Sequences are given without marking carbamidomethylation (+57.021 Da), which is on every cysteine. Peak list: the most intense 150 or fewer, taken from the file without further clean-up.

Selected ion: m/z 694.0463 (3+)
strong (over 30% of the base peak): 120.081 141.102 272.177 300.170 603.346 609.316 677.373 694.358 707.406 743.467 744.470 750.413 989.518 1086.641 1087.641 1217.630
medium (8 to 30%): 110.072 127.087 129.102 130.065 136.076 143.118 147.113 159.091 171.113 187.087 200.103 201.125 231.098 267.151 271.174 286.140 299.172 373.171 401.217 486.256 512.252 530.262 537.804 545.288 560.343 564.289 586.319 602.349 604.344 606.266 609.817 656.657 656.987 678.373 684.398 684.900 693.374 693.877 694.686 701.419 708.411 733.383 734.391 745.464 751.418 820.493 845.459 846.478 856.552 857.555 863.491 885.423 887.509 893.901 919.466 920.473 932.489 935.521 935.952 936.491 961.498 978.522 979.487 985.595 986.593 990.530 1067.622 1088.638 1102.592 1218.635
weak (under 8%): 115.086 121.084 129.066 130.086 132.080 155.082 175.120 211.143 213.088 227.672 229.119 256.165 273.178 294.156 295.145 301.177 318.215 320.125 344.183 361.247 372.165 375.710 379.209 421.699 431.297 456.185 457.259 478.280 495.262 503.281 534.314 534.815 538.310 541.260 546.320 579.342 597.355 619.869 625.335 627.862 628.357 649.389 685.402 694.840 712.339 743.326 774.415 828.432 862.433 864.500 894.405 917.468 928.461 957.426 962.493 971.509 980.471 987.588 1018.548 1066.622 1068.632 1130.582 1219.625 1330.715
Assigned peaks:
mz,ion
147.113,y1 +K
318.215,y2 +K[+43.0058]
431.297,y3 +L
546.320,y4 +D
603.346,y5 +G
750.413,y6 +F
375.710,y6(2+)
863.491,y7 +I
978.522,y8 +D
129.066,b2 +AG
200.103,b3 +A
299.172,b4 +V
564.289,b7 +GAH
677.373,b8 +L
774.415,b9 +P
845.459,b10 +A
932.489,b11 +S
989.518,b12 +G
495.262,b12(2+)
1102.592,b13 +L
1217.630,b14 +D
609.316,b14(2+)
1330.715,b15 +I
129.102,y1-18
130.086,y1-17
586.319,y5-17
733.383,y6-17
846.478,y7-17
961.498,y8-17
971.509,b12-18
486.256,b12-18(2+)
271.174,a4
286.140,int GLD
320.125,int FGD
373.171,int SGLD
379.209,int GAHL
541.260,int PASGLD
110.072,imm. H
120.081,imm. F
121.084,imm. F isotope
609.817,b14(2+) isotope
678.373,b8 isotope
734.391,y6-17 isotope
751.418,y6 isotope
864.500,y7 isotope
962.493,y8-17 isotope
990.530,b12 isotope
1218.635,b14 isotope
Best match: AGAVGAHLPASGLDIFGDLK[+43.0058]K
Estimated confidence: high
Also possible: n/a
Mods: carbamylation on K20 | Error: +2.8 ppm | Intensity explained: 38% | Backbone bonds with an ion: 17 of 20 | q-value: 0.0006 | From protein: Signal peptidase complex catalytic subunit SEC11C (SEC11C, Q9BY50) | Protein's organism: Homo sapiens | Observed mass: 2079.117 Da | Order taken from the database: A1-G2, G5-H7

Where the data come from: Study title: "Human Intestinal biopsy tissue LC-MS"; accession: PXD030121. Taxon: Homo sapiens. Conditions of this sample: material: colon biopsy tissue; clinical group: severe ulcerative colitis; treatment: none (no infliximab history). Digestion of the proteins employed trypsin. MS/MS on Orbitrap Exploris 480, fragmentation by HCD.